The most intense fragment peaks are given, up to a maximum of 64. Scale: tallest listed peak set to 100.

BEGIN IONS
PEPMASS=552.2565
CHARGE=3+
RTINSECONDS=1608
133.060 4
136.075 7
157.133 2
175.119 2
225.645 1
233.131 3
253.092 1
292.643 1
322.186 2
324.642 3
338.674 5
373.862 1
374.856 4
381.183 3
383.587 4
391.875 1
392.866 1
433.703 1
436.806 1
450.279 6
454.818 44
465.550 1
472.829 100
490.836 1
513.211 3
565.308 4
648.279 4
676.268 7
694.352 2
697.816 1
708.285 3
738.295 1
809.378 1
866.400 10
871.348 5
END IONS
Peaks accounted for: y3 (450.279); y3^2 (225.645); y4 (565.308); y5 (694.352); y6 (809.378); y7 (866.400); y7^2 (433.703); y11^2 (697.816); y11^3 (465.550); b4 (513.211); b5 (676.268); y5-18^2 (338.674); a2 (233.131); a5 (648.279); imm. Y (136.075)
Top candidate: M(ox)LHDYIGDEDFRK [99%]
Mods: oxidation on M1
Chemical formula: C72H107N19O24S
Share of listed intensity explained: 23%
Bond coverage: 8 of 12
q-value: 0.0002
Precursor neutral mass: 1653.748 Da
Residues whose order the peaks leave open: M1-L2, H3-D4, F11-K13

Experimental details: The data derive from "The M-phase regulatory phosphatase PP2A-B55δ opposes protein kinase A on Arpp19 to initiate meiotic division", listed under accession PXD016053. The sample material stems from Xenopus laevis. Protease for the digest: trypsin. MS/MS acquired on Q Exactive Plus.